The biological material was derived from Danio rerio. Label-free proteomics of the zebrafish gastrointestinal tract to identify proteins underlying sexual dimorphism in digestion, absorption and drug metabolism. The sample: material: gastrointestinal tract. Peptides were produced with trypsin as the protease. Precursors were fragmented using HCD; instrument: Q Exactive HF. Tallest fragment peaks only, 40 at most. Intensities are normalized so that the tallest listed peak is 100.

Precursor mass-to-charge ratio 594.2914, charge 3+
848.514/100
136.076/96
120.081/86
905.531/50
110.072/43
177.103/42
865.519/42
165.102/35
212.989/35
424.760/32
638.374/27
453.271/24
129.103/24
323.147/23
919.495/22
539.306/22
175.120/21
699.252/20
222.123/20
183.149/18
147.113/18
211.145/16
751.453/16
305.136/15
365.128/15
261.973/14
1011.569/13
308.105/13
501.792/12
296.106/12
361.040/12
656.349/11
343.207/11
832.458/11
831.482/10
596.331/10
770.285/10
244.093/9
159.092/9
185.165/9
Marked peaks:
175.120,y1
539.306,y4
638.374,y5
751.453,y6
848.514,y7
424.760,y7++
1011.569,y8
365.128,b2
699.252,b5
770.285,b6
831.482,y7-NH3
177.103,a1
183.149,internal PL-CO
211.145,internal PL
110.072,imm H
120.081,imm F
136.076,imm Y
Leading candidate: (cam)-FC(cam)YNGAYPLVNHLR
ID confidence: medium
Neutral mass: 1779.852 Da